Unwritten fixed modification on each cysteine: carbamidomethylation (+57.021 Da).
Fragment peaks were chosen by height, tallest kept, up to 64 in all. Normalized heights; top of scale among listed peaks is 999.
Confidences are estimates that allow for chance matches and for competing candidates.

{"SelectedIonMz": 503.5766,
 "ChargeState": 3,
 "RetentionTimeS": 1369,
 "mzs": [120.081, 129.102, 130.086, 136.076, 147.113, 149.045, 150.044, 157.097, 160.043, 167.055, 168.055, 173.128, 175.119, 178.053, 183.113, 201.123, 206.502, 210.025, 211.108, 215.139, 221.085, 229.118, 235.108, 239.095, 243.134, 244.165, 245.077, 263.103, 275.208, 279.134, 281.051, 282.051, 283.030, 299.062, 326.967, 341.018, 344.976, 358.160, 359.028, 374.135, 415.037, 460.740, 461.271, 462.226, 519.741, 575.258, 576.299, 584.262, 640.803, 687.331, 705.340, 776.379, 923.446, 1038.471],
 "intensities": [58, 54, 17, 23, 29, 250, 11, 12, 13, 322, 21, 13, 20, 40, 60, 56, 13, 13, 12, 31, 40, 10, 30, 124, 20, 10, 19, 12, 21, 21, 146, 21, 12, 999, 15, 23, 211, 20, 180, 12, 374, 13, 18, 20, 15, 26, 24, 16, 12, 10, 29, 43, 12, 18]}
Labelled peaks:
* 147.113 = y1
* 275.208 = y2
* 461.271 = y4
* 576.299 = y5
* 705.340 = y6
* 776.379 = y7
* 923.446 = y8
* 462.226 = y8++
* 1038.471 = y9
* 519.741 = y9++
* 584.262 = y10++
* 640.803 = y11++
* 229.118 = b2
* 129.102 = y1-H2O
* 130.086 = y1-NH3
* 687.331 = y6-H2O
* 575.258 = y10-H2O++
* 211.108 = b2-H2O
* 201.123 = a2
* 120.081 = imm. F
Best hit: EVLEDFAEDGEKK
Estimated confidence: 0.90
Modifications: none | Molecular formula: C65H101N15O26 | Calculated mass: 1507.7042 Da | Error: +2.5 ppm | Intensity explained: 14% | From protein: Dynamin-like GTPase OPA1, mitochondrial (OPA1, O60313) | Species: Homo sapiens | Precursor neutral mass: 1507.708 Da | Order not shown by the fragments: E1-V2, G10-E11

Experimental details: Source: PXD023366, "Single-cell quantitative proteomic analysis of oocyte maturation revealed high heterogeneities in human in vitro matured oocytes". Sample origin: Homo sapiens. Experimental condition: material: oocyte (single cell); time: metaphase II; treatment: in vivo maturation. Digestion was done with trypsin. Setup: Q Exactive HF, HCD.